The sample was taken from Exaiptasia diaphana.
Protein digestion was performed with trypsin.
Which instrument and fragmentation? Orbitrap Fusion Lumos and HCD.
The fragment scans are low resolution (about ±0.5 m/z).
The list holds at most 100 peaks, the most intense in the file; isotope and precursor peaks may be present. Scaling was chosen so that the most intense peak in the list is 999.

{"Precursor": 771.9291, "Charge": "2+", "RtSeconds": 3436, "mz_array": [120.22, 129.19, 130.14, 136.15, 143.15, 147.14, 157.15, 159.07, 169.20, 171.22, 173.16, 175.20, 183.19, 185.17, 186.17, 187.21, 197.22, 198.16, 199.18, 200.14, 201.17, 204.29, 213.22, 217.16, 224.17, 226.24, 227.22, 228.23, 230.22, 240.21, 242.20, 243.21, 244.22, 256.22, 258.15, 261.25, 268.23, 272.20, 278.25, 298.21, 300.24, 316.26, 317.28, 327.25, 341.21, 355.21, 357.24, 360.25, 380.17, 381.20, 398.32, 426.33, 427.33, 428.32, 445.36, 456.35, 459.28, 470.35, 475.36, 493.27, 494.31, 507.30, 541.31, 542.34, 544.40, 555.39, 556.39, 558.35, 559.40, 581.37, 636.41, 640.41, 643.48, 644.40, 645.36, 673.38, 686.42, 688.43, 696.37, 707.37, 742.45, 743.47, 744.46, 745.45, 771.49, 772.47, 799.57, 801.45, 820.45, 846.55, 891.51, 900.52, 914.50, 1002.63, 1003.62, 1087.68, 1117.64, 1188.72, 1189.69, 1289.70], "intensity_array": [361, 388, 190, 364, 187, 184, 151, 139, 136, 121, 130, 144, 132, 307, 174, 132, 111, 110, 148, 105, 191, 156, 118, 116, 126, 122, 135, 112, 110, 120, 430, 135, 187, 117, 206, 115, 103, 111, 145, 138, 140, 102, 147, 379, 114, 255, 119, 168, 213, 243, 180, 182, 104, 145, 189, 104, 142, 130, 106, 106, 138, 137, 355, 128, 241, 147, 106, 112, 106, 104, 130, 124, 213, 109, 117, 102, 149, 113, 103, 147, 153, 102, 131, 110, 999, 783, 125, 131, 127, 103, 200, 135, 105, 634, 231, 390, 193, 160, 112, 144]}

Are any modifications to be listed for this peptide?
No, none.

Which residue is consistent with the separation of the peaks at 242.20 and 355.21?
Observed 113.01, residue mass 113.08, matched to leucine or isoleucine (L/I).

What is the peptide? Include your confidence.
PSGLADPYVVVQLGK [99%]

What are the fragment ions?
1002.63 = y9 | 242.20 = b3 | 129.19 = y1-H2O | 327.25 = a4 | 136.15 = Y immonium | 541.31 = b6 | 185.17 = b2 | 355.21 = b4 | 544.40 = y5 | 1003.62 = y9 iso1 | 643.48 = y6 | 1117.64 = y10 | 445.36 = y4 | 147.14 = y1 | 426.33 = b5 | 398.32 = a5 | 1188.72 = y11 | 204.29 = y2 | 742.45 = y7 | 157.15 = a2 | 317.28 = y3 | 428.32 = y4-NH3 | 300.24 = y3-NH3 | 900.52 = b9 | 801.45 = b8 | 542.34 = b6 iso1 | 224.17 = b3-H2O | 1189.69 = y11 iso1 | 644.40 = y6 iso1

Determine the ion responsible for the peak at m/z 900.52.
The ion at m/z 900.52 is b9, corresponding to the first 9 residues (PSGLADPYV), charge 1+.

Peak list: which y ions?
y1, y2, y3, y4, y5, y6, y7, y9, y10 and y11.

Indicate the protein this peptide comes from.
C2 domain-containing protein (A0A913YG55), residues 1437 to 1451.

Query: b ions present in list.
b2, b3, b4, b5, b6, b8 and b9.